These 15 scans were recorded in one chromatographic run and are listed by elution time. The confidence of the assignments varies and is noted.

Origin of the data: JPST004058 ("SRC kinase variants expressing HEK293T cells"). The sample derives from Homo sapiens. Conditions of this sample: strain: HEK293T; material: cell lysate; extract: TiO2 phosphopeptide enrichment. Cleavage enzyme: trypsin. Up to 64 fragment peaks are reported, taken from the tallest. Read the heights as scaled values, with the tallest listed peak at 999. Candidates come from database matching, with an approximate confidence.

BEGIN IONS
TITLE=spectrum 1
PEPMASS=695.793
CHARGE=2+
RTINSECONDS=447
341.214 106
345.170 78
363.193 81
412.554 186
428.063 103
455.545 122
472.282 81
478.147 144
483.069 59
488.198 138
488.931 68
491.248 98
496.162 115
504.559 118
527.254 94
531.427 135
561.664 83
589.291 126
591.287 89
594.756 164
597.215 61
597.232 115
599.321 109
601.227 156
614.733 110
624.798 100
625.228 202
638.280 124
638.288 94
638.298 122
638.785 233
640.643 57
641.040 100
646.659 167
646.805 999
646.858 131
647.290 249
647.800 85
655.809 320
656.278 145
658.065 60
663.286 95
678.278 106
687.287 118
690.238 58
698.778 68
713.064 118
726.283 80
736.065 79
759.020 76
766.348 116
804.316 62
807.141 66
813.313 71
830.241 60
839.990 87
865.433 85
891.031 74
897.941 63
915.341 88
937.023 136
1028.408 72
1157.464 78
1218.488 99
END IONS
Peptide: DSRVS[+79.9663]TSSQESK (confidence 0.60); DS[+79.9663]RVSTSSQESK (confidence 0.35)
These differ only in where the modification sits.
Assigned peaks (best match): precursor-H3PO4 2+ (646.805); y6-H2O (647.290); b5 (625.228); y10 2+ (594.756); y11-H3PO4 2+ (589.291); y11 2+ (638.280); precursor-NH3 2+ (687.287); y7 (766.348); y4 (491.248); b5-H3PO4 (527.254); y8-H2O (915.341); y3 (363.193); b6 (726.283); y3-H2O (345.170); b10 (1157.464); b9 (1028.408); b7 (813.313)

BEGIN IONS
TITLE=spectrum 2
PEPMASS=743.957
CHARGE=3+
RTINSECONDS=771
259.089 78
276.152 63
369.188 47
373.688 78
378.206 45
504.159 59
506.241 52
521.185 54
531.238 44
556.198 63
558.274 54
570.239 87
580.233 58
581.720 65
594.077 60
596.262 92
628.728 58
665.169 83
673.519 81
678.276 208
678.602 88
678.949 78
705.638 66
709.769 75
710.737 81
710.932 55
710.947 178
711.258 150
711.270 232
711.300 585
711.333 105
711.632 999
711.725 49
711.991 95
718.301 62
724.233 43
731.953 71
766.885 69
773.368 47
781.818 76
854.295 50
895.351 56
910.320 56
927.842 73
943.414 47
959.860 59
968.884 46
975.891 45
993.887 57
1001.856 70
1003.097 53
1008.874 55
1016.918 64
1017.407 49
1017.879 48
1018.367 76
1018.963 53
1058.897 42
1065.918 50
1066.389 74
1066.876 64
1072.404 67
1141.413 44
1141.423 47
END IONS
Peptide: VPDEEENEES[+79.9663]DNEKETEK (confidence 0.80); VPDEEENEESDNEKET[+79.9663]EK (confidence 0.10)
These differ only in where the modification sits.
Assigned peaks (best match): precursor-H3PO4 3+ isotope (711.632); precursor-H3PO4 3+ (711.300); b5 (570.239); y6-NH3 2+ (373.688); y13-H3PO4 2+ (781.818); y17-H3PO4 2+ (1016.918); y2 (276.152); y15 2+ (959.860); y9 2+ (580.233); y14 2+ (895.351); y17 3+ (710.932); y16-NH3 2+ (1008.874); y4 (506.241); b14-NH3 2+ (854.295); y17 2+ (1065.918); y9-H2O (1141.423); y9-H3PO4 2+ (531.238)

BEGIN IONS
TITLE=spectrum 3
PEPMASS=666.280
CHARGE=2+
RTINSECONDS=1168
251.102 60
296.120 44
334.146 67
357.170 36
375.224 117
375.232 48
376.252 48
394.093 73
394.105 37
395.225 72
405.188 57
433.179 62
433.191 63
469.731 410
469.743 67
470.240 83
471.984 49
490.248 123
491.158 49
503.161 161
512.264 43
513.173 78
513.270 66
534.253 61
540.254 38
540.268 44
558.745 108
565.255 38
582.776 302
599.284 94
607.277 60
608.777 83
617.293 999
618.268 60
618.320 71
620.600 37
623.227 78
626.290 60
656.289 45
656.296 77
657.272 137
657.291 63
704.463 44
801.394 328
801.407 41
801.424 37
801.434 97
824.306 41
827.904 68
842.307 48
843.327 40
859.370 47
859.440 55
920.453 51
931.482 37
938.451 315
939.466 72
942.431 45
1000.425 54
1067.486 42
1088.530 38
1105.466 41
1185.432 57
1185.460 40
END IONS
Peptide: S[+79.9663]PEHPVDDIDK (confidence 0.99)
Elemental formula: C53H83N14O24P
Explained intensity: 54%
Backbone bonds with an ion: 7 of 10
Assigned peaks: precursor-H3PO4 2+ (617.293); y8 2+ (469.731); y7 (801.394); y8 (938.451); y10 2+ (582.776); precursor-H2O 2+ (657.272); y4 (490.248); y3 (375.224); b4-H3PO4 (433.179); y9 2+ (534.253); b10 (1185.432); y8-H2O (920.453); b7 (842.307); b8-H3PO4 (859.370); int PVDDI (540.268); b3-H3PO4 (296.120); y9 (1067.486); b7-H2O (824.306); b3 (394.105)

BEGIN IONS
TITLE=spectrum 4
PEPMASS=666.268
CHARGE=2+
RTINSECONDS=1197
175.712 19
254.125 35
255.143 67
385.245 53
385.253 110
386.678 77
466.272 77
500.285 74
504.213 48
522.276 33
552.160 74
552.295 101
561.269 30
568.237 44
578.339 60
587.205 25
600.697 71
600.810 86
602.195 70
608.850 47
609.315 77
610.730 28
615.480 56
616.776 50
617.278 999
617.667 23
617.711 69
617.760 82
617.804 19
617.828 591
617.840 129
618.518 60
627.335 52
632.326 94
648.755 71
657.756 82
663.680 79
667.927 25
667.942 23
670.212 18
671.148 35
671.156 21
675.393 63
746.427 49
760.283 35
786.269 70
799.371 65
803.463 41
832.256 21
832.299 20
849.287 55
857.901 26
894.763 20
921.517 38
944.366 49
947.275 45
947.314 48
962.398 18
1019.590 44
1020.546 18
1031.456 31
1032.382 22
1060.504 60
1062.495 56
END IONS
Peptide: RYDS[+79.9663]DDDLPR (confidence 0.70); RY[+79.9663]DSDDDLPR (confidence 0.20)
These differ only in where the modification sits.
Assigned peaks (best match): precursor-H3PO4 2+ (617.278); y3 (385.253); precursor-NH3 2+ (657.756); y4 (500.285); b4 (602.195); y2-NH3 (255.143); y7-H3PO4 (799.371); b7-H3PO4 (849.287); b4-H3PO4 (504.213); b7 (947.275); b6 (832.256); b8-H3PO4 (962.398)

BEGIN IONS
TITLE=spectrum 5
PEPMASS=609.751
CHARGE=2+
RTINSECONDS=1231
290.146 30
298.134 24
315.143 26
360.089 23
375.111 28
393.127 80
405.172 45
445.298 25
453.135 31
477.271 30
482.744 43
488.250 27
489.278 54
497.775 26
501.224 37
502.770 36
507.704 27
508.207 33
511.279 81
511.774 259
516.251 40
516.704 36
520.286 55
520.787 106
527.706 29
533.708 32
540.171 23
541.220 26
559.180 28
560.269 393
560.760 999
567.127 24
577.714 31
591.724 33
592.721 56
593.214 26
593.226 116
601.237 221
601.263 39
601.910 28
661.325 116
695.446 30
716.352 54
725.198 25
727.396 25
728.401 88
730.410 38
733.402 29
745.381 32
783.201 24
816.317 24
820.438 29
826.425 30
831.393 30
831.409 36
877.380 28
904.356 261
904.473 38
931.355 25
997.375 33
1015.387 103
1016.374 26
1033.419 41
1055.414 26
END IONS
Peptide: WQY[+79.9663]GDSAVGR (confidence 0.90)
Elemental formula: C50H72N15O19P
Explained intensity: 42%
Backbone bonds with an ion: 4 of 9
Assigned peaks: precursor-H3PO4 2+ (560.760); y8 (904.356); precursor-NH3 2+ (601.237); y7 (661.325); y9-NH3 (1015.387); y5 (489.278); y9 2+ (516.704); y9-H2O 2+ isotope (508.207); y9-H2O 2+ (507.704); b2 (315.143)

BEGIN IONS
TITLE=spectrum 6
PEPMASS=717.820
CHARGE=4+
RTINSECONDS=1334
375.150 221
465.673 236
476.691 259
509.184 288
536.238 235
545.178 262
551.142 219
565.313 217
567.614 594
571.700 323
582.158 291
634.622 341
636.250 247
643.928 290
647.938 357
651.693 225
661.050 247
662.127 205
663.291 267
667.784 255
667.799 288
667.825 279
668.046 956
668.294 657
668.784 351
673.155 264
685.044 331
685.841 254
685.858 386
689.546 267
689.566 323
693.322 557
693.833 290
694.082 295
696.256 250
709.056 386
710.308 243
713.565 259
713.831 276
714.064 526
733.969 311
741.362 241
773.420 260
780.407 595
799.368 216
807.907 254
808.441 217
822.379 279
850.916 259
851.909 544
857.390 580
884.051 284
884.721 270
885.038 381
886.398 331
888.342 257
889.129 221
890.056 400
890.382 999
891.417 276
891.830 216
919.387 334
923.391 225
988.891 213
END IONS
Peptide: LS[+79.9663]PERSSDSESNENEPHLPHGVSQR (confidence 0.55)
Assigned peaks: y7 (780.407); y15 3+ (567.614); precursor-H3PO4 4+ (693.322); y12 2+ (685.858); b5 (663.291); b8 2+ (476.691); precursor-NH3 4+ (713.565); y15 2+ (850.916); y13-H2O 2+ (741.362); b5-H3PO4 (565.313)

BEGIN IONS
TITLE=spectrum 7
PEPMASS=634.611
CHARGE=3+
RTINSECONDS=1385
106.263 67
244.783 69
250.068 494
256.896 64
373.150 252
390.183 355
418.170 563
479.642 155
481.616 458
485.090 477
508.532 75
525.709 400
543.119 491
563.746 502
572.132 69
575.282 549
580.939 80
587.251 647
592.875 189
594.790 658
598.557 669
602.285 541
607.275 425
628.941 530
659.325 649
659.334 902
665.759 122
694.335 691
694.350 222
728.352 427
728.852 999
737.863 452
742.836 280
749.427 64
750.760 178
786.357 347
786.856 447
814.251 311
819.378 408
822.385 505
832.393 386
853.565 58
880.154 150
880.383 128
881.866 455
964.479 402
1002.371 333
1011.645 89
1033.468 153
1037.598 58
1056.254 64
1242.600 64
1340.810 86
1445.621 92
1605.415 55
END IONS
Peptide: AAGMSS[+79.9663]PGAQSHPEELPR (confidence 0.85)
Elemental formula: C75H121N24O30PS
Explained intensity: 24%
Backbone bonds with an ion: 5 of 17
Assigned peaks: y12 2+ (659.334); b5 (418.170); y11-NH3 2+ (602.285); precursor-NH3 3+ (628.941); y14 2+ isotope (786.856); y8 (964.479); a5 (390.183); y14 2+ (786.357); y13 2+ (742.836); y16 2+ (880.383)

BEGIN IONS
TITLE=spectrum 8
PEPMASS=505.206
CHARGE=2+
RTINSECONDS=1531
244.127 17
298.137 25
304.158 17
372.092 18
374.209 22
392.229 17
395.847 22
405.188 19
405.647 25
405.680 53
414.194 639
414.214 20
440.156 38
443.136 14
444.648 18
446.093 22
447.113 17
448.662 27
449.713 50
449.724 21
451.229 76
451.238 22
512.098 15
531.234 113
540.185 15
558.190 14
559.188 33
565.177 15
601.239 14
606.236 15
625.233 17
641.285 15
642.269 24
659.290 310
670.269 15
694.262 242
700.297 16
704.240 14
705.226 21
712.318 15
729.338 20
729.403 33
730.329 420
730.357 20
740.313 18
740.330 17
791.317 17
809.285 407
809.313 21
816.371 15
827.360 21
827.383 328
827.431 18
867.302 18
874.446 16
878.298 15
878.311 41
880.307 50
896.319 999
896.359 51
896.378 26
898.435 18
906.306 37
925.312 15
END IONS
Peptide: ISDY[+79.9663]FER (confidence 0.99)
Elemental formula: C42H61N10O17P
Explained intensity: 40%
Backbone bonds with an ion: 5 of 6
Assigned peaks: y6 (896.319); y5 (809.285); y4 (694.262); y3 (451.229); y6-H2O (878.311); b4 (559.188); y6 2+ (448.662); b3-H2O (298.137); int SDY[+79.9663] (446.093); y2 (304.158)

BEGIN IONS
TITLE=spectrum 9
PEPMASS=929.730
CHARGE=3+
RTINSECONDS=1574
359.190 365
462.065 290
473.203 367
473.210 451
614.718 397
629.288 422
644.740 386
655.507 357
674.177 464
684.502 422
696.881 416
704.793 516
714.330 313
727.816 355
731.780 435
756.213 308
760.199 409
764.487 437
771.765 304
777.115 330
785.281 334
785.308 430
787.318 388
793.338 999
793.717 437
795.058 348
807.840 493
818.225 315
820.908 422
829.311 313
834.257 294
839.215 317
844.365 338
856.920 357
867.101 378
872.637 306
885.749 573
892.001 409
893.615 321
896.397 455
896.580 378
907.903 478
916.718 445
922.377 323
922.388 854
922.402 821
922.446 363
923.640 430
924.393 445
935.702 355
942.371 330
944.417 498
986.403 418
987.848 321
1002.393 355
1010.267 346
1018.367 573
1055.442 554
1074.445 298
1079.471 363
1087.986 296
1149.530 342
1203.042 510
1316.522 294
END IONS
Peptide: LPQQDHTTTTDSEMEEPY[+79.9663]LQESK (confidence 0.60)
Assigned peaks: b14 2+ (793.338); b16 2+ (922.388); y8-H2O (1055.442); y7 (944.417); y11 2+ (731.780); b13 2+ (727.816); y10-NH3 (1316.522)

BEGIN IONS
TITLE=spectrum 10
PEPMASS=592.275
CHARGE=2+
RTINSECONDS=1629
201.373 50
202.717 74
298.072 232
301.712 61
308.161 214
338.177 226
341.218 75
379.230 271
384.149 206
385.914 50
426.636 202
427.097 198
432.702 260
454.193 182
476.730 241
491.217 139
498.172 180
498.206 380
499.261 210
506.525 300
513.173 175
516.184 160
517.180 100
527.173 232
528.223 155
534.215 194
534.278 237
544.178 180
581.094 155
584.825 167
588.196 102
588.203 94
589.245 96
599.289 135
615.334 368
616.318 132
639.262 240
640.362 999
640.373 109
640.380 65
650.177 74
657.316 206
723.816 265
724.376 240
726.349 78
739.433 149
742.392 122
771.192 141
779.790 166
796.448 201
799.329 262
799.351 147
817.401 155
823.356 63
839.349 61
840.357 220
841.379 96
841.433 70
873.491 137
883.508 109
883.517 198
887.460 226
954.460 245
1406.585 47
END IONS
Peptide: Y[+79.9663]GSGVLPDAPK (confidence 0.70); YGS[+79.9663]GVLPDAPK (confidence 0.20)
These differ only in where the modification sits.
Assigned peaks (best match): y6 (640.362); b6-H2O (639.262); y8 (796.448); b4-H2O (427.097); b5 (544.178); a5 (516.184); y7 (739.433)

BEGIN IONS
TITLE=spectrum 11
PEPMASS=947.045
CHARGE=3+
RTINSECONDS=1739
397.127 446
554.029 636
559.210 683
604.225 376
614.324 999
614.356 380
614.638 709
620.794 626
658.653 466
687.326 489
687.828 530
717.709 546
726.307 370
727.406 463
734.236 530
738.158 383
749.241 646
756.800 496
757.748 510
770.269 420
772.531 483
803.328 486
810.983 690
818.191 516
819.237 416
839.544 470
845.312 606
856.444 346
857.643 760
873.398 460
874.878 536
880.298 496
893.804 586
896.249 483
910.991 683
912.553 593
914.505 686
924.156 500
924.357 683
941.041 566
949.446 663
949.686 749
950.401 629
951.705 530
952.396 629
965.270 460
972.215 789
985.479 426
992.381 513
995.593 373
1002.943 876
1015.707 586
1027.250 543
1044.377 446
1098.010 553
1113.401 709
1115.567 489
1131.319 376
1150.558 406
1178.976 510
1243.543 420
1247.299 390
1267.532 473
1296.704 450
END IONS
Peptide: S[+79.9663]QTTTERDS[+79.9663]DTDVEEEELPVENR (confidence 0.20); S[+79.9663]QTT[+79.9663]TERDSDTDVEEEELPVENR (confidence 0.10); S[+79.9663]QT[+79.9663]TTERDSDTDVEEEELPVENR (confidence 0.10); S[+79.9663]QTTT[+79.9663]ERDSDTDVEEEELPVENR (confidence 0.10)
These differ only in where the modification sits.
Assigned peaks (best match): y5 (614.324); b18 2+ (1113.401); b12 2+ (749.241); precursor-H2O 3+ (941.041); y6 (727.406); y7 (856.444)

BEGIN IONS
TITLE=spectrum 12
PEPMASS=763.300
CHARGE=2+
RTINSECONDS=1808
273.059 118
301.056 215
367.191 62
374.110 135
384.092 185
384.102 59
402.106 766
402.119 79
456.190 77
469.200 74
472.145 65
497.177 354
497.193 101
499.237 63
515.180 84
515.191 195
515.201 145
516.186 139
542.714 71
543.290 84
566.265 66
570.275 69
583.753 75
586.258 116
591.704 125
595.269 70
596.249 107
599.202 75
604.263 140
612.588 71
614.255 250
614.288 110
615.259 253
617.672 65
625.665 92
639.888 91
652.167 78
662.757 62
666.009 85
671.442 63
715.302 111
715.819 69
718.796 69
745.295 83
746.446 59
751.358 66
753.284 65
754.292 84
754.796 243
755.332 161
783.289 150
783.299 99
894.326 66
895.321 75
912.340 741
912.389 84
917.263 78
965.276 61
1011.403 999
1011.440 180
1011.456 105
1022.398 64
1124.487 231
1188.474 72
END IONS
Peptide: GY[+79.9663]TLVEY[+79.9663]ETYK (confidence 0.85); GY[+79.9663]TLVEYETY[+79.9663]K (confidence 0.15)
These differ only in where the modification sits.
Elemental formula: C64H94N12O27P2
Explained intensity: 56%
Backbone bonds with an ion: 5 of 10
Assigned peaks (best match): y7 (1011.403); b3 (402.106); y6 (912.340); b4-H2O (497.177); b5 (614.255); precursor-NH3 2+ (754.796); y8 (1124.487); b2 (301.056); b4 (515.191); b3-H2O (384.092); y9-H2O 2+ (604.263); a3 (374.110); a2 (273.059); b5-H2O (596.249); y7-H2O 2+ (497.193); y5 (783.299); precursor-H2O 2+ (754.292); y6-NH3 (895.321); y6-H2O (894.326); int VEY[+79.9663] (472.145)

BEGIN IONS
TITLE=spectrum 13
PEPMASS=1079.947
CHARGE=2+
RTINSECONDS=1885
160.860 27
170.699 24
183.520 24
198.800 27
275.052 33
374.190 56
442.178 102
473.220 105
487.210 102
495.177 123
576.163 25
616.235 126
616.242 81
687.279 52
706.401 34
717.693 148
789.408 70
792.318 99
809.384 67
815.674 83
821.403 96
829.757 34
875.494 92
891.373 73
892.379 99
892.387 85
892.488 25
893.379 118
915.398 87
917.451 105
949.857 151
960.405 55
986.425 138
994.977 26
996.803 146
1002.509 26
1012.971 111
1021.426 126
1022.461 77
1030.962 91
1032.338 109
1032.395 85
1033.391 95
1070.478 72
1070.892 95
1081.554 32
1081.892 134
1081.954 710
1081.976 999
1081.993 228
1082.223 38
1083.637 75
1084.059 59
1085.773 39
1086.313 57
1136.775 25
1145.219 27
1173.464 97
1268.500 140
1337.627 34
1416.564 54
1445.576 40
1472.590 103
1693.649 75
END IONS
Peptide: VEEEEAGFPSSPDLGSEGS[+79.9663]R (confidence 0.30); VEEEEAGFPSSPDLGS[+79.9663]EGSR (confidence 0.15); VEEEEAGFPSS[+79.9663]PDLGSEGSR (confidence 0.10)
These differ only in where the modification sits.
Assigned peaks (best match): y12 (1268.500); y14 (1472.590); b4 (487.210); y17-H2O 2+ (892.379); precursor-H3PO4 2+ (1030.962); b5 (616.242); b8 (891.373); b6 (687.279)

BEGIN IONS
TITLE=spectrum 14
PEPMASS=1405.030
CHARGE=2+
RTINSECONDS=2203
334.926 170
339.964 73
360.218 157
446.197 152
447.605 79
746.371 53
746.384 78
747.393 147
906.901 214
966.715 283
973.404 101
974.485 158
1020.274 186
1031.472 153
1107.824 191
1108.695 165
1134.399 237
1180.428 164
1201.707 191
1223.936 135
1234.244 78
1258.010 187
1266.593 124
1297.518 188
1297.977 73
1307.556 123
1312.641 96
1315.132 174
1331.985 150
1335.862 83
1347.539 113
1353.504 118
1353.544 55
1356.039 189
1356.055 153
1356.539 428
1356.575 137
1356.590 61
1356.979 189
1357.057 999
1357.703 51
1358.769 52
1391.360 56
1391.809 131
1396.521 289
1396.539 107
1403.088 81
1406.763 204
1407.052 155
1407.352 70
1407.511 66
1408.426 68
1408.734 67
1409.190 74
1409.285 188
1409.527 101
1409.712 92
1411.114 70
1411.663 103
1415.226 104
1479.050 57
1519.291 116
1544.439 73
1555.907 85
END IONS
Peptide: NTFTAWS[+79.9663]DEES[+79.9663]DYEIDDRDVNK (confidence 0.25); NTFT[+79.9663]AWS[+79.9663]DEESDYEIDDRDVNK (confidence 0.25); NTFT[+79.9663]AWSDEES[+79.9663]DYEIDDRDVNK (confidence 0.20); NT[+79.9663]FTAWS[+79.9663]DEESDYEIDDRDVNK (confidence 0.10)
These differ only in where the modification sits.
Assigned peaks (best match): precursor-H3PO4 2+ isotope (1356.539); precursor-NH3 2+ (1396.521); precursor-H3PO4 2+ (1356.039); y8 (974.485); y3 (360.218); b4-H2O (446.197); b21 2+ (1331.985); y19 2+ (1223.936); y10 (1266.593); y6 (746.384)

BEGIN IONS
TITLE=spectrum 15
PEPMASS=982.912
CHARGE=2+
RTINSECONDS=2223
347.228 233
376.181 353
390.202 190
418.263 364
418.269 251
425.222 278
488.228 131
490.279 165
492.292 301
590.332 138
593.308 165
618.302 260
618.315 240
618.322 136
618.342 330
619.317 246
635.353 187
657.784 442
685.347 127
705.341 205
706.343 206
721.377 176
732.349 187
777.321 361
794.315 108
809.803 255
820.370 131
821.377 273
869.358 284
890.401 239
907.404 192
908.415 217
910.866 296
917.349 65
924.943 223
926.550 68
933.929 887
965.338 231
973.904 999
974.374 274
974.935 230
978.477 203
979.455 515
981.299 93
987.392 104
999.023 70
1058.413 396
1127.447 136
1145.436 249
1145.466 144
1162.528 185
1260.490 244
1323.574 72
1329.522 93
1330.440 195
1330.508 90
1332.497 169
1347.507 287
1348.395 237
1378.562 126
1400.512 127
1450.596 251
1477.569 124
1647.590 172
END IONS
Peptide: LDFIESDSPC[+57.0215]S[+79.9663]SEALSK (confidence 0.60); LDFIESDSPC[+57.0215]SS[+79.9663]EALSK (confidence 0.35)
These differ only in where the modification sits.
Assigned peaks (best match): precursor-H2O 2+ (973.904); precursor-H3PO4 2+ (933.929); y9 (1058.413); y4 (418.263); b3 (376.181); y12 (1347.507); y11 (1260.490); b5 (618.315); y3 (347.228); b8 isotope (908.415); b6 (705.341); b8 (907.404); int FIE (390.202); y10 (1145.466); y10-H2O (1127.447); b7 (820.370); b12-H2O (1400.512); y13-H3PO4 (1378.562); y12-H2O (1329.522); y12-NH3 (1330.508); y16-H2O 2+ (917.349)